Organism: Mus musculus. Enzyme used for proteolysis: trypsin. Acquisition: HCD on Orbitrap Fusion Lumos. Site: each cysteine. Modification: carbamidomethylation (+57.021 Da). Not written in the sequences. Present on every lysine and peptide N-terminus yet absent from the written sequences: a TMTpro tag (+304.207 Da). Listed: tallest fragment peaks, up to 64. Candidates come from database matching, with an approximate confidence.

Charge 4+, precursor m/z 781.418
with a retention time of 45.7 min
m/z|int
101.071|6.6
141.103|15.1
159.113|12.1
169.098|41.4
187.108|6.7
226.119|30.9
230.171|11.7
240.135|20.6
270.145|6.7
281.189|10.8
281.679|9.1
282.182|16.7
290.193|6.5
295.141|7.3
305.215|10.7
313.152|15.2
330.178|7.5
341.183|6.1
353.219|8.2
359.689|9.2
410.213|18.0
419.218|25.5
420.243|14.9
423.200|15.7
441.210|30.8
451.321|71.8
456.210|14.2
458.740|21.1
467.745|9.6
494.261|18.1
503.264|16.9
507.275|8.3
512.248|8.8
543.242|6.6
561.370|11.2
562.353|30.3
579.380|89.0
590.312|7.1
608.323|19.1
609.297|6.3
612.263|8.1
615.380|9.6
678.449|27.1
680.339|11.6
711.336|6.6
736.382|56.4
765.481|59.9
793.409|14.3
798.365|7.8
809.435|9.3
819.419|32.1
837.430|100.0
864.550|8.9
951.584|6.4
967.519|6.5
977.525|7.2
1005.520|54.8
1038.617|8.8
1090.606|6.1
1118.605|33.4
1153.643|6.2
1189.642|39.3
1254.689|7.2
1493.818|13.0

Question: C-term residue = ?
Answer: K = lysine.

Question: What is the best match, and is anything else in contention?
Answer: DSTQTPAIAPQSQPAATDSSVSVQK (almost certain)

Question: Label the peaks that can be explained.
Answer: immonium Q at 101.07, int PA-CO at 141.10, int SV-CO at 159.11, int PA at 169.10, int SV at 187.11, int PQ at 226.12, int PAA at 240.14, int TPA at 270.15, y2-NH3^2 at 281.68, int PAI at 282.18, y2^2 at 290.19, int PQS-H2O at 295.14, whole tag at 305.22, int PQS at 313.15, int PAAT at 341.18, int PAIA at 353.22, b1 at 420.24, int PQSQ at 441.21, y1 at 451.32, int PAATD at 456.21, b2 at 507.28, int PAATDS at 543.24, y2-H2O at 561.37, y2-NH3 at 562.35, y2 at 579.38, b3-H2O at 590.31, b3 at 608.32, int PQSQPA at 609.30, y3 at 678.45, b4 at 736.38, y4 at 765.48, a5 at 809.44, b5-H2O at 819.42, b5 at 837.43, y5 at 864.55, y6 at 951.58, y16^2 at 967.52, a7 at 977.53, b7 at 1005.52, y7 at 1038.62, a8 at 1090.61, b8 at 1118.61, y8 at 1153.64, b9 at 1189.64, y9 at 1254.69, y12 at 1493.82